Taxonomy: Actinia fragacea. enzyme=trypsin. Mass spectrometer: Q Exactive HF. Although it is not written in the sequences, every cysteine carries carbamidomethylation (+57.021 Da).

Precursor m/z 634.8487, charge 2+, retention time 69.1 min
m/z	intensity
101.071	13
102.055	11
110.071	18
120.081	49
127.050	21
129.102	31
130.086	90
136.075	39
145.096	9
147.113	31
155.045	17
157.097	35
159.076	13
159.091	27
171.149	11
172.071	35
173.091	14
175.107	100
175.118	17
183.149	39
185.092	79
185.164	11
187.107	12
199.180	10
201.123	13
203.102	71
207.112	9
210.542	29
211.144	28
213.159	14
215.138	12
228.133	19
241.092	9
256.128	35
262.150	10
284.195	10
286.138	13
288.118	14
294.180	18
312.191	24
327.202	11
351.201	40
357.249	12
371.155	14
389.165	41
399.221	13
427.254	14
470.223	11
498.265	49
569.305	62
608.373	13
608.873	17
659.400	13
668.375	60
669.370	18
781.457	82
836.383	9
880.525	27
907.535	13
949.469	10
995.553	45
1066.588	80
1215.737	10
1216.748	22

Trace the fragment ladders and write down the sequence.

The 2+ precursor ion, m/z 634.8487, has neutral mass 1267.683 Da.

y ladder, starting at 19.018 for water plus a proton, read from the C-terminus:
y1 147.113: +128.095 = K
y2 294.180: +147.067 = F
y3 351.201: +57.021 = G
y4 498.265: +147.064 = F
y5 569.305: +71.040 = A
y6 668.375: +99.070 = V
y7 781.457: +113.082 = L/I
y8 880.525: +99.068 = V
y9 995.553: +115.028 = D
y10 1066.588: +71.035 = A
Last y ion to MH+: 202.10 = a mass that would fit T + T

b ions: N-terminus first, starting mass one proton (1.007):
b2 203.102: +202.095 = maybe A + M, or T + T; order not shown
b ion 389.165: +186.063 = maybe W, or A + D, or E + G; order not shown

Partial sequence: <gap 202.095>ADVLVAFGFK. L stands for leucine or isoleucine, which have the same mass.

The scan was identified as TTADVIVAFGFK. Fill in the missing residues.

202.095 Da is TT, whose residues add up to 202.095.
Peptide mass: 1267.681 Da (calculated).

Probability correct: 0.99
Peaks accounted for:
- 175.107: a2
- 130.086: y1-NH3
- 781.457: y7
- 1066.588: y10
- 185.092: b2-H2O
- 203.102: b2
- 569.305: y5
- 668.375: y6
- 120.081: imm. F
- 498.265: y4
- 995.553: y9
- 389.165: b4
- 351.201: y3
- 256.128: b3-H2O
- 147.113: y1
- 129.102: y1-H2O
- 880.525: y8
- 294.180: y2
- 173.091: internal-TA
- 427.254: internal-DVIV
- 213.159: internal-VI
- 288.118: internal-TAD
- 371.155: b4-H2O
- 399.221: internal-ADVI
- 286.138: internal-ADV
- 185.164: internal-VI-CO
- 470.223: b5-H2O
- 284.195: internal-IVA
- 145.096: internal-TA-CO